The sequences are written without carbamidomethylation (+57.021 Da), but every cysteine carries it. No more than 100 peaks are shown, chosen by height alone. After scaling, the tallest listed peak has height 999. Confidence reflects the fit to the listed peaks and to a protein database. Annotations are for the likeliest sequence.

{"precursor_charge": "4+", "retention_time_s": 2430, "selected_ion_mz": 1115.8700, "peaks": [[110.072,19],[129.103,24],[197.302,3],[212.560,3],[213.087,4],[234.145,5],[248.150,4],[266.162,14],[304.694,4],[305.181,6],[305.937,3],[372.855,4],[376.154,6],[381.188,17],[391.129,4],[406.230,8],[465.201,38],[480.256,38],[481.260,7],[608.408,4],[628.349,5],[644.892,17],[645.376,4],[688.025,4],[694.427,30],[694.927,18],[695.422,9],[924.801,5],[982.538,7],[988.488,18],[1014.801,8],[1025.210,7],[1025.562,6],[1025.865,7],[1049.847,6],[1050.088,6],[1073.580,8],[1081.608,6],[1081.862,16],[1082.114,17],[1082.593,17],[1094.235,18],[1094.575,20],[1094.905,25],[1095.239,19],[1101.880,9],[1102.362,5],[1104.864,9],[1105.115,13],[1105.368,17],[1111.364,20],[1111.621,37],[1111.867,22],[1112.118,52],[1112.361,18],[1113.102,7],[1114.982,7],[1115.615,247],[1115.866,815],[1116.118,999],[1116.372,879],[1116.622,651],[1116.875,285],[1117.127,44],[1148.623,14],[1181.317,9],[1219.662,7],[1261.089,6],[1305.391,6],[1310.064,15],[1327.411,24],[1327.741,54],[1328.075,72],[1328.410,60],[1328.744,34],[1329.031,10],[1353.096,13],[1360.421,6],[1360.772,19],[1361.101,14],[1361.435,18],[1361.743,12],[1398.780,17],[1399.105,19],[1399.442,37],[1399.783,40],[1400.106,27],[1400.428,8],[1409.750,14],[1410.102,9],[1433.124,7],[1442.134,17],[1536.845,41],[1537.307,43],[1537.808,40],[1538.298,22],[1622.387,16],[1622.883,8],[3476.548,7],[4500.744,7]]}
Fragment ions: 234.15 [y2]; 305.18 [y3]; 406.23 [y4]; 1327.41 [y36^3]; 1360.42 [y37^3]; 1398.78 [y38^3]; 266.16 [b2]; 381.19 [b3]; 480.26 [b4]; 644.89 [b12^2]; 694.43 [b13^2]; 1219.66 [b32^3]; 129.10 [y1-H2O]; 248.15 [b2-H2O]; 1111.36 [p-NH3^4]; 1115.62 [p^4]; 110.07 [H immonium]; 481.26 [b4 iso1]; 694.93 [b13^2 iso1]; 695.42 [b13^2 iso2]; 1111.62 [p-NH3^4 iso1]; 1111.87 [p-NH3^4 iso2]; 1112.12 [p-NH3^4 iso3]; 1115.87 [p^4 iso1]; 1116.12 [p^4 iso2]; 1116.37 [p^4 iso3]; 1327.74 [y36^3 iso1]; 1328.08 [y36^3 iso2]; 1328.41 [y36^3 iso3]; 1399.11 [y38^3 iso1]; 1399.44 [y38^3 iso2]; 1399.78 [y38^3 iso3]
Plausible peptides: {"HKDVPTKLVAKAVPLPMTVRGHWFLSPRTEYTVAVQTASK picked at isotope +1": "50%", "HKDVPTKLVAKAVPLPMTVRGHWFLSPRTEYTVAVQ[+0.9840]TASK": "5%"}
Precursor neutral mass: 4459.451 Da (M+1 peak)

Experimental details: Sample: Homo sapiens. Proteins were proteolysed with trypsin. Method used for fragmentation: HCD.